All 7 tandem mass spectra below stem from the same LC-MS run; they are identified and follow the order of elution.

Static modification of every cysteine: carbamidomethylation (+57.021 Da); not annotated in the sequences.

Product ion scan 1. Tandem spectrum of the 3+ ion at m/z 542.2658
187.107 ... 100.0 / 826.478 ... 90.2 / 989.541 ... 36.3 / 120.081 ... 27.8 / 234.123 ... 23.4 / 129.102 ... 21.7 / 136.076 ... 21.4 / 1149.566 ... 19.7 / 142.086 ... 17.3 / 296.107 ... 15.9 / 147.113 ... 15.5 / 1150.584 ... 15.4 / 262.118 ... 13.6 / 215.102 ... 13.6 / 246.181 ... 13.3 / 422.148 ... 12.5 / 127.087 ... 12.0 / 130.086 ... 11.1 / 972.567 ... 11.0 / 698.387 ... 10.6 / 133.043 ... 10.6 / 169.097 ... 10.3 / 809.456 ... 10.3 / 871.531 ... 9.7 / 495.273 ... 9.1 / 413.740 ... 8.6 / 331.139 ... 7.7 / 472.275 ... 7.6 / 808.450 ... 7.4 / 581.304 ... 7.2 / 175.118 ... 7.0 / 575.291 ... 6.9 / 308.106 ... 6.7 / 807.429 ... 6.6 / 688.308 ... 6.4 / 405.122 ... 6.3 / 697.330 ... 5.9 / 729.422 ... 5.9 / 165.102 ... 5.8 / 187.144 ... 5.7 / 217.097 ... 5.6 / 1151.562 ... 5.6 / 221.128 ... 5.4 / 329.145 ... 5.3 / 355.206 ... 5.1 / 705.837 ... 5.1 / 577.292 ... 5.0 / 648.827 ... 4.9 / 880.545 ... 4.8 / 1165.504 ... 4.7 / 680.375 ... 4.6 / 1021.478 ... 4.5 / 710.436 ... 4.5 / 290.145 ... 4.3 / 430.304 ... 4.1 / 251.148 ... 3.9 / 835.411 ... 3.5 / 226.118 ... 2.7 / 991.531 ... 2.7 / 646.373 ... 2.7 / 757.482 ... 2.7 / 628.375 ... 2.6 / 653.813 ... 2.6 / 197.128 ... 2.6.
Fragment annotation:
* 147.113 = y1+
* 246.181 = y2+
* 472.275 = y4+
* 628.375 = y5+
* 729.422 = y6+
* 826.478 = y7+
* 413.740 = y7++
* 989.541 = y8+
* 495.273 = y8++
* 1149.566 = y9+
* 575.291 = y9++
* 648.827 = y10++
* 705.837 = y11++
* 215.102 = b2+
* 329.145 = b3+
* 129.102 = y1-H2O+
* 130.086 = y1-NH3+
* 809.456 = y7-NH3+
* 697.330 = y11-NH3++
* 187.107 = a2+
* 234.123 = int NF-CO
* 262.118 = int NF
* 308.106 = int FC
* 355.206 = int PTR
* 422.148 = int NFC
* 581.304 = int PTRPE
* 680.375 = int PTRPEV
* 120.081 = imm(F)
* 133.043 = imm(C(cam))
* 136.076 = imm(Y)
Best candidate: DVNFCYPTRPEVK
How sure: near certain
Mods: only the fixed ones; Precursor mass error: +2.5 ppm; Intensity explained: 70%; Precursor neutral mass: 1623.776 Da

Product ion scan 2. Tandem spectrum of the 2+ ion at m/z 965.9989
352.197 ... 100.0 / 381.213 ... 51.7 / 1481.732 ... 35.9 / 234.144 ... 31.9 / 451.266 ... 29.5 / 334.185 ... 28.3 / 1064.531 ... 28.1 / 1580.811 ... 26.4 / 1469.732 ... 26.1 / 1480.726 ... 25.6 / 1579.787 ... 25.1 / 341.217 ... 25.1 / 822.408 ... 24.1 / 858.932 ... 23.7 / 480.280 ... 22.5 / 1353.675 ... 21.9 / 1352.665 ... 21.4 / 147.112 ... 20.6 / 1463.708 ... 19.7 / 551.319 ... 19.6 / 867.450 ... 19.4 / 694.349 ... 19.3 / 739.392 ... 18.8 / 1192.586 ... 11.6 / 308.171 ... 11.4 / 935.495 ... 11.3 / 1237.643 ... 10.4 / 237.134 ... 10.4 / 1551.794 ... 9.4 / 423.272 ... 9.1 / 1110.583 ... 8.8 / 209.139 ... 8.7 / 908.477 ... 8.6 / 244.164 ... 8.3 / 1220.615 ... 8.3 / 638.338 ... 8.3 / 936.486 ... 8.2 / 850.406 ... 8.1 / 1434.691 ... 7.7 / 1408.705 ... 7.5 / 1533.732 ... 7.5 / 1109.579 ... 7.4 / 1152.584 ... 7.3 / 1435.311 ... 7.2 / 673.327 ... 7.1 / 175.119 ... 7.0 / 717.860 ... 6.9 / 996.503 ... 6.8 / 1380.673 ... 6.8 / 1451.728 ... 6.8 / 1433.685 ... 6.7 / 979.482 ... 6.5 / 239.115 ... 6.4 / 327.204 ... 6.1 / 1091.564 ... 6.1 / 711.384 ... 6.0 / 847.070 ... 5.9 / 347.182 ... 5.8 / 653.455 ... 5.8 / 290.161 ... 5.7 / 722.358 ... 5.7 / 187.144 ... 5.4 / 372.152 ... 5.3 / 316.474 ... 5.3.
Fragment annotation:
* 147.112 = y1+
* 234.144 = y2+
* 381.213 = y3+
* 480.280 = y4+
* 551.319 = y5+
* 739.392 = y7+
* 867.450 = y8+
* 996.503 = y9+
* 1109.579 = y10+
* 1237.643 = y11+
* 1352.665 = y12+
* 1480.726 = y13+
* 1579.787 = y14+
* 858.932 = y15++
* 352.197 = b3+
* 451.266 = b4+
* 694.349 = b6+
* 822.408 = b7+
* 935.495 = b8+
* 1064.531 = b9+
* 1192.586 = b10+
* 1380.673 = b12+
* 1451.728 = b13+
* 722.358 = y7-NH3+
* 979.482 = y9-NH3+
* 1091.564 = y10-H2O+
* 1220.615 = y11-NH3+
* 1463.708 = y13-NH3+
* 850.406 = y15-NH3++
* 334.185 = b3-H2O+
* 1433.685 = b13-H2O+
* 1434.691 = b13-NH3+
* 1533.732 = b14-NH3+
* 187.144 = a2+
* 423.272 = a4+
* 209.139 = int HV-CO
* 237.134 = int HV
* 239.115 = int TH
* 372.152 = int QDQ
* 1110.583 = y10+ isotope
* 1353.675 = y12+ isotope
* 1481.732 = y13+ isotope
Best candidate: LTHVQDQLEQTSAVFSK
How sure: near certain
Mods: none; Precursor mass error: +1.9 ppm; Intensity explained: 78%; Precursor neutral mass: 1929.983 Da

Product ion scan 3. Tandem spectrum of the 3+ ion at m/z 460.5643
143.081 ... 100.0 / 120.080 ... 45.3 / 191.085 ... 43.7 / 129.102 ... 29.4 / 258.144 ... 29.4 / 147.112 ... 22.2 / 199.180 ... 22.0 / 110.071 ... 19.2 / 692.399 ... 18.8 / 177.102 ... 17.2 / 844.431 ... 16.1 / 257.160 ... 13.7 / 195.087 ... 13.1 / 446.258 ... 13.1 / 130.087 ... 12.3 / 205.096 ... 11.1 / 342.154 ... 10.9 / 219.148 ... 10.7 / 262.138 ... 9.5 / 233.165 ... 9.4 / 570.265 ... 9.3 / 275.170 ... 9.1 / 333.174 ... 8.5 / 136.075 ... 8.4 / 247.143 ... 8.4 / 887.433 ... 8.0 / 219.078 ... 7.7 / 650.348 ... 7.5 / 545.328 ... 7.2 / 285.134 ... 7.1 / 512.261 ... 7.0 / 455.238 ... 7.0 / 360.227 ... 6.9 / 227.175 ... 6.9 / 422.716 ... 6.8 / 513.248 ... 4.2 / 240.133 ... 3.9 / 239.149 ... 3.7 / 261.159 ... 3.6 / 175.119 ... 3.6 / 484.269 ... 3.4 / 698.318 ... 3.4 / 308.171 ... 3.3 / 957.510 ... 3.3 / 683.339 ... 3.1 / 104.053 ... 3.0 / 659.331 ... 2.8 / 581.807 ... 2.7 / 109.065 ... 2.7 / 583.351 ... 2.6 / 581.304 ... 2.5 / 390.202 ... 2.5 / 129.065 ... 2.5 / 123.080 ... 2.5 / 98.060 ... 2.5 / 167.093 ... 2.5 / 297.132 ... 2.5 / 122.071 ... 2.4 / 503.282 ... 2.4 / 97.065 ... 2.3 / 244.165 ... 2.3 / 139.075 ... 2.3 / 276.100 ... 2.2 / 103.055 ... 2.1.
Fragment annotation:
* 147.112 = y1+
* 275.170 = y2+
* 390.202 = y3+
* 503.282 = y4+
* 650.348 = y5+
* 844.431 = y7+
* 422.716 = y7++
* 957.510 = y8+
* 581.304 = y10++
* 219.078 = b2+
* 276.100 = b3+
* 129.102 = y1-H2O+
* 130.087 = y1-NH3+
* 257.160 = y2-H2O+
* 258.144 = y2-NH3+
* 191.085 = a2+
* 308.171 = int IGH
* 342.154 = int GHF
* 455.238 = int FIGH
* 104.053 = imm(M)
* 110.071 = imm(H)
* 120.080 = imm(F)
* 581.807 = y10++ isotope
Best candidate: SMGFIGHFLDQK
How sure: near certain
Mods: none; Precursor mass error: +0.5 ppm; Intensity explained: 45%; Precursor neutral mass: 1378.671 Da
Probable second peptide in the scan: LLFVLADK [z=2] - b2+ 227.175, y2+ 262.138, y3+ 333.174, y4+ 446.258, y5+ 545.328, y6+ 692.399

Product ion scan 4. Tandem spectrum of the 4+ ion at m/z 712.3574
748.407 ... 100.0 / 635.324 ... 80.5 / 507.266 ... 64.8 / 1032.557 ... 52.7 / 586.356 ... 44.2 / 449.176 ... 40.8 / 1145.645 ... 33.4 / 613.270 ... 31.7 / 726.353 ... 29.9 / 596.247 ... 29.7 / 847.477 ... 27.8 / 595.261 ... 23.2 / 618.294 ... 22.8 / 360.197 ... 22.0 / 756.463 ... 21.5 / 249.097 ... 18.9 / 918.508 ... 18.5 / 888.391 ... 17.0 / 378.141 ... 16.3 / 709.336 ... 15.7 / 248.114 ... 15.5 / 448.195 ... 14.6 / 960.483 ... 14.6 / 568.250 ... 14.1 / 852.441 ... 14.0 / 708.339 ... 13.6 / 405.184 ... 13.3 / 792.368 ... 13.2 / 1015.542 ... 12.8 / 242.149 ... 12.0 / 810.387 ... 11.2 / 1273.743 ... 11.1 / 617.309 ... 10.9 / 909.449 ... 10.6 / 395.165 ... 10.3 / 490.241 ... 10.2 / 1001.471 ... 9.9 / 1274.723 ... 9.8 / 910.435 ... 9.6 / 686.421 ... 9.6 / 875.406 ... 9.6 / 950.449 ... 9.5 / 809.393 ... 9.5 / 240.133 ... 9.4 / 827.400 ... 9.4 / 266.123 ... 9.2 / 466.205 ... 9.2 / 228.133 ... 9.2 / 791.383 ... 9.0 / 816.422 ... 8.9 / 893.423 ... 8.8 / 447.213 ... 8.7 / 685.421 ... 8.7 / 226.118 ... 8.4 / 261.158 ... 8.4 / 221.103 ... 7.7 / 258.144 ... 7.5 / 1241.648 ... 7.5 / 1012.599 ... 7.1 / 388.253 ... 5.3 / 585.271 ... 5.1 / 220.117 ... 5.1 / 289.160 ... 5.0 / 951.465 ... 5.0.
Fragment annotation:
* 289.160 = y2+
* 360.197 = y3+
* 507.266 = y4+
* 635.324 = y5+
* 748.407 = y6+
* 847.477 = y7+
* 918.508 = y8+
* 1032.557 = y9+
* 1145.645 = y10+
* 1273.743 = y11+
* 816.422 = y14++
* 909.449 = y16++
* 266.123 = b2+
* 395.165 = b3+
* 466.205 = b4+
* 613.270 = b5+
* 726.353 = b6+
* 827.400 = b7+
* 490.241 = y4-NH3+
* 618.294 = y5-NH3+
* 1015.542 = y9-NH3+
* 951.465 = y17-NH3++
* 248.114 = b2-H2O+
* 249.097 = b2-NH3+
* 378.141 = b3-NH3+
* 448.195 = b4-H2O+
* 449.176 = b4-NH3+
* 595.261 = b5-H2O+
* 596.247 = b5-NH3+
* 708.339 = b6-H2O+
* 709.336 = b6-NH3+
* 809.393 = b7-H2O+
* 910.435 = b8-H2O+
* 585.271 = a5+
* 228.133 = int IN
* 240.133 = int EK-H2O
* 242.149 = int LQ
* 258.144 = int EK
* 261.158 = int FI
Best candidate: QHEAFITTTDANDEKINAVLQFANR
How sure: near certain
Mods: none; Precursor mass error: +0.4 ppm; Intensity explained: 74%; Precursor neutral mass: 2845.400 Da

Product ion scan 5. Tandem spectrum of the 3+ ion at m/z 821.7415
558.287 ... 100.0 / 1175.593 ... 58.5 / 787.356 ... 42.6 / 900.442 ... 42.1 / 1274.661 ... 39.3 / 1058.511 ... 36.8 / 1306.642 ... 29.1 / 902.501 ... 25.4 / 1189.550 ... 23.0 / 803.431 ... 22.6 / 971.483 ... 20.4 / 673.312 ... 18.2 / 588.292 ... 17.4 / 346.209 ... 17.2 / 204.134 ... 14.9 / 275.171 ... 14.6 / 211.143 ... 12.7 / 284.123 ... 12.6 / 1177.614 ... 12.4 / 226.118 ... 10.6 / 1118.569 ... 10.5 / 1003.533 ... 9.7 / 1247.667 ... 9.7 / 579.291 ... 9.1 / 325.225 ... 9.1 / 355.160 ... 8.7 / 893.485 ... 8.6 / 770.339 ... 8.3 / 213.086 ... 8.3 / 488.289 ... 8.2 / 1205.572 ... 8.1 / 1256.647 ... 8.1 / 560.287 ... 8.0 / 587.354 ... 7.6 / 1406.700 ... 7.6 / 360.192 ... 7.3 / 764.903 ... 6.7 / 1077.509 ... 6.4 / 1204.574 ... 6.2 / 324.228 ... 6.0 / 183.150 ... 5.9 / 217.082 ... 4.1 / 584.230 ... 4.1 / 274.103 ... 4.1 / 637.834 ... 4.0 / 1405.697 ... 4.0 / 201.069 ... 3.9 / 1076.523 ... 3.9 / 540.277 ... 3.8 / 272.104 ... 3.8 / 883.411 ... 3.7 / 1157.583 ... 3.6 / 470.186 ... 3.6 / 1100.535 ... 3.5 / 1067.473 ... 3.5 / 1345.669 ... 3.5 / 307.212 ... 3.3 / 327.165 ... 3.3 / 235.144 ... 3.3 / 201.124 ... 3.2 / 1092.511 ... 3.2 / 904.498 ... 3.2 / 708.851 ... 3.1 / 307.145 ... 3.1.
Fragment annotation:
* 204.134 = y2+
* 275.171 = y3+
* 346.209 = y4+
* 558.287 = y6+
* 673.312 = y7+
* 787.356 = y8+
* 900.442 = y9+
* 971.483 = y10+
* 1058.511 = y11+
* 1189.550 = y12+
* 325.225 = b3+
* 488.289 = b4+
* 587.354 = b5+
* 803.431 = b7+
* 902.501 = b8+
* 1003.533 = b9+
* 1118.569 = b10+
* 1175.593 = b11+
* 1274.661 = b12+
* 637.834 = b12++
* 1405.697 = b13+
* 540.277 = y6-H2O+
* 770.339 = y8-NH3+
* 883.411 = y9-NH3+
* 307.212 = b3-H2O+
* 1157.583 = b11-H2O+
* 579.291 = b11-H2O++
* 1256.647 = b12-H2O+
* 201.124 = int VT
* 213.086 = int DP
* 217.082 = int TD
* 274.103 = int TDG
* 284.123 = int PDA
* 355.160 = int PDAA
* 360.192 = int PVY
Best candidate: KPVYVTDVTDGVMSALNDPDAAGK
How sure: near certain
Mods: none; Precursor mass error: +1.1 ppm; Intensity explained: 75%; Precursor neutral mass: 2462.203 Da

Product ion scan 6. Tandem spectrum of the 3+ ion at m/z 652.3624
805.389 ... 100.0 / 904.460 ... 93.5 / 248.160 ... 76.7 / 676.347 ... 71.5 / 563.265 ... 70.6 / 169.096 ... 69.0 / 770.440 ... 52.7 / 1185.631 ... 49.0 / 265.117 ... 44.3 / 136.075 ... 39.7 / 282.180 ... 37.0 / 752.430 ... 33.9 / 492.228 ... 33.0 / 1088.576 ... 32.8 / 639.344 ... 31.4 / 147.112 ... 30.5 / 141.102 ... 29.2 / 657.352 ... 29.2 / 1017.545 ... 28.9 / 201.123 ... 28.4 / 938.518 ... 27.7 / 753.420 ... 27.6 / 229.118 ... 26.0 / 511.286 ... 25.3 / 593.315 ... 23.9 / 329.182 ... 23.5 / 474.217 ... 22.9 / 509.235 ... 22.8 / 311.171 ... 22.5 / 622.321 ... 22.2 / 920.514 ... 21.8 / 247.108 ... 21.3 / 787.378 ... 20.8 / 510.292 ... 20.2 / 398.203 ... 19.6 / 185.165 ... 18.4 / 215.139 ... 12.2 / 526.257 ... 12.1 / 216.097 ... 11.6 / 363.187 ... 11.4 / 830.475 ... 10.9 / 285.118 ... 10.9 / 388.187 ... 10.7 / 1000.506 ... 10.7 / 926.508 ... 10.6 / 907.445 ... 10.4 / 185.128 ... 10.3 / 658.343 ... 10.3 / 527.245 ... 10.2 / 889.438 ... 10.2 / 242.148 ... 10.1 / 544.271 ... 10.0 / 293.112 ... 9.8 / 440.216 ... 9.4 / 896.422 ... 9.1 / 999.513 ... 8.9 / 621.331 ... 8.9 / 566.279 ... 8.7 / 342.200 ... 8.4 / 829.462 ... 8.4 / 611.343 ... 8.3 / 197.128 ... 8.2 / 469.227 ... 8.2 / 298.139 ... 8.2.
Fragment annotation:
* 147.112 = y1+
* 248.160 = y2+
* 363.187 = y3+
* 492.228 = y4+
* 563.265 = y5+
* 676.347 = y6+
* 805.389 = y7+
* 904.460 = y8+
* 1017.545 = y9+
* 1088.576 = y10+
* 1185.631 = y11+
* 593.315 = y11++
* 242.148 = b2+
* 329.182 = b3+
* 544.271 = b5+
* 657.352 = b6+
* 770.440 = b7+
* 938.518 = b9+
* 474.217 = y4-H2O+
* 658.343 = y6-H2O+
* 787.378 = y7-H2O+
* 1000.506 = y9-NH3+
* 311.171 = b3-H2O+
* 440.216 = b4-NH3+
* 526.257 = b5-H2O+
* 527.245 = b5-NH3+
* 639.344 = b6-H2O+
* 752.430 = b7-H2O+
* 753.420 = b7-NH3+
* 920.514 = b9-H2O+
* 141.102 = int PA-CO
* 169.096 = int PA
* 185.128 = int AI
* 201.123 = int LS
* 216.097 = int SQ
* 229.118 = int VE
* 282.180 = int LPA
* 342.200 = int IVE
* 510.292 = int PAIVE
Best candidate: QLSQSLLPAIVELAEDTK
How sure: near certain
Mods: none; Precursor mass error: +1.6 ppm; Intensity explained: 77%; Precursor neutral mass: 1954.065 Da

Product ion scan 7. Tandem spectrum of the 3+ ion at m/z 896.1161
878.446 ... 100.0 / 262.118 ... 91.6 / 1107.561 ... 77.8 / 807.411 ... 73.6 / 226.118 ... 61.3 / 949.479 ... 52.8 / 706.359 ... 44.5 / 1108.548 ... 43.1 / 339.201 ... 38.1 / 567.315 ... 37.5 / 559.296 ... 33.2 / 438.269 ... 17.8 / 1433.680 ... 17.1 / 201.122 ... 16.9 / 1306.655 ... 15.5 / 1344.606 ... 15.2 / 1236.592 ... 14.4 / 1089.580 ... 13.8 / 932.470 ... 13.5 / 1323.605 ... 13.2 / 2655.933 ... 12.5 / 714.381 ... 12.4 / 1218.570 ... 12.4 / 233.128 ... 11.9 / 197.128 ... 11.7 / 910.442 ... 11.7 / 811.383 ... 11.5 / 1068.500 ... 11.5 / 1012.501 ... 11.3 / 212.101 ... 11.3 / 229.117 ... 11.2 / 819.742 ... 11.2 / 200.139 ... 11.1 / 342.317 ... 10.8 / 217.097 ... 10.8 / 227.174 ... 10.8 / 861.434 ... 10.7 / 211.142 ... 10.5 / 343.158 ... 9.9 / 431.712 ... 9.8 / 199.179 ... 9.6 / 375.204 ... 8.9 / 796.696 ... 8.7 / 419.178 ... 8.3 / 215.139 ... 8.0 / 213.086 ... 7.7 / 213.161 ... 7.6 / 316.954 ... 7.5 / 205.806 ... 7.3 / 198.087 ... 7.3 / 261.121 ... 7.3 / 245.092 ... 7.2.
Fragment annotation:
* 559.296 = y5+
* 706.359 = y6+
* 807.411 = y7+
* 878.446 = y8+
* 949.479 = y9+
* 1107.561 = y11+
* 1236.592 = y12+
* 1323.605 = y13+
* 262.118 = b2+
* 375.204 = b3+
* 861.434 = y8-NH3+
* 932.470 = y9-NH3+
* 1218.570 = y12-H2O+
* 1433.680 = y15-H2O+
* 245.092 = b2-NH3+
* 201.122 = int VE-CO
* 211.142 = int IP
* 213.161 = int IV
* 226.118 = int PQ
* 229.117 = int VE
* 339.201 = int IPQ
* 438.269 = int PQIV
* 567.315 = int PQIVE
* 714.381 = int PQIVEF
Best candidate: FNIPQIVEFFGASEGTAATFNVNGR
How sure: very likely
Mods: none; Precursor mass error: +2.9 ppm; Intensity explained: 71%; Precursor neutral mass: 2685.326 Da

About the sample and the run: Sample organism: Mytilus edulis. Recorded for this sample: material: digestive gland mitochondria; extract: phosphoprotein enrichment; treatment: hypoxia-reoxygenation (10 min anoxia, 15 min reoxygenation). Enzymatic digestion was performed using trypsin. Analysis was carried out on Q Exactive.